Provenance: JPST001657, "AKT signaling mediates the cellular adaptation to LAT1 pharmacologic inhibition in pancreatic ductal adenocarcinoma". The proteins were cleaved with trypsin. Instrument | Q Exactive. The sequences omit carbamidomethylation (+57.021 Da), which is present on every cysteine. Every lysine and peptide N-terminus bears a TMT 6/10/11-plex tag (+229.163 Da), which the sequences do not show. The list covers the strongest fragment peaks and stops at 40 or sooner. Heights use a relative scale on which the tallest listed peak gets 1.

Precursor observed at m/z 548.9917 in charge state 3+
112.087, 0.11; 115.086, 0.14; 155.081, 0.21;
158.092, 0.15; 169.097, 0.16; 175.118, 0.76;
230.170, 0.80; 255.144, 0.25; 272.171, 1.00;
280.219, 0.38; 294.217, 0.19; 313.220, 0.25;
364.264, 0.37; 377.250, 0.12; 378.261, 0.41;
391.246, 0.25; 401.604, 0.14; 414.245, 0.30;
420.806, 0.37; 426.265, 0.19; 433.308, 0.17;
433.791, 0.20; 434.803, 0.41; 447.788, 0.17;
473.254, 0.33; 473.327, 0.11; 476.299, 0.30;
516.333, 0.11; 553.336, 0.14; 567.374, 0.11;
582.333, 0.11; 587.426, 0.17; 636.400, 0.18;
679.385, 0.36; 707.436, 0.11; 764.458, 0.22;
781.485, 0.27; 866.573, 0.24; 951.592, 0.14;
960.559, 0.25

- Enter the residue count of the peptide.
  A total of 11 residues.

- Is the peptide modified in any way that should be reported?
  Yes. Reportable: phosphorylation on S7.

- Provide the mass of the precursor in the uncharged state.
  First m/z − 1.00728, then × 3: 1643.953 Da.

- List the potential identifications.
  KPALPVS[Phospho]PAAR
Conf.: 99%

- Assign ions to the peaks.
  112.087 (immonium R-NH3), 158.092 (y1-NH3), 175.118 (y1), 230.170 (tag ion), 294.217 (b1++), 378.261 (b3++), 414.245 (y4), 434.803 (b4++), 516.333 (p-H3PO4+++), 567.374 (b7-H3PO4++), 582.333 (y6-H3PO4), 587.426 (b1), 679.385 (y7-H3PO4), 960.559 (y10-H3PO4)

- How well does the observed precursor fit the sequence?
  That is an error of +0.2 ppm, since the calculated m/z is 548.9916.

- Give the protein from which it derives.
  Kanadaptin (SLC4A1AP, Q9BWU0), residues 22 to 32.